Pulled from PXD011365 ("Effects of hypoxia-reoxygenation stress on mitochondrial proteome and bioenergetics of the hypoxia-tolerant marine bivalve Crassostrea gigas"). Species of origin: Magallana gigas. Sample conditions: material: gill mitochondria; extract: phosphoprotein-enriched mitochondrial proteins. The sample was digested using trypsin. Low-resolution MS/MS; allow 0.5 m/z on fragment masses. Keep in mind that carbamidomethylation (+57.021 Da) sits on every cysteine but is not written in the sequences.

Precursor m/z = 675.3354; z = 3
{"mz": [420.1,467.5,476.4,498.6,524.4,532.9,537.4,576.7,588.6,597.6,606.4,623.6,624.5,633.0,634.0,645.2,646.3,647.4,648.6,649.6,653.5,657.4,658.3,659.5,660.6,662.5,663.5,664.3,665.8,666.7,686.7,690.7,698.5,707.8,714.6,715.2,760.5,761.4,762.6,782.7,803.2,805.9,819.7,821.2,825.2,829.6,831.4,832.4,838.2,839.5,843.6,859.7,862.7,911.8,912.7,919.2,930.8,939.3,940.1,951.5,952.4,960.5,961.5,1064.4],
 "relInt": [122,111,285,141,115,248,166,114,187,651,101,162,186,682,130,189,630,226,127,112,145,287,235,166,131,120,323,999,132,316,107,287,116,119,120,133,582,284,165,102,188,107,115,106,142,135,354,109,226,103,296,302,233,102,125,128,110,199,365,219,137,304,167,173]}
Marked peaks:
| m/z | ion |
|---|---|
| 476.4 | b8²⁺ |
| 532.9 | b9²⁺ |
| 537.4 | y9²⁺ |
| 597.6 | b10²⁺ |
| 633.0 | b11²⁺ |
| 646.3 | y5 |
| 647.4 | y5 M+1 |
| 760.5 | y6 |
| 761.4 | y6 M+1 |
| 803.2 | b14²⁺ |
| 831.4 | y7 |
| 832.4 | y7 M+1 |
| 859.7 | b15²⁺ |
| 951.5 | b8 |
| 952.4 | b8 M+1 |
| 960.5 | y8 |
| 961.5 | y8 M+1 |
Sequence: QHDWTGLLIEANPELCK
Estimated probability: 0.99
Modified residues: only the fixed ones
Elemental formula: C89H138N24O28S
Calculated mass: 2022.9833 Da
Error: +0.5 ppm
Cleavages seen: 7 of 16
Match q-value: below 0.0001
Measured neutral mass: 2022.984 Da
Stretches of unproven order: Q1-L8, P13-E14, C16-K17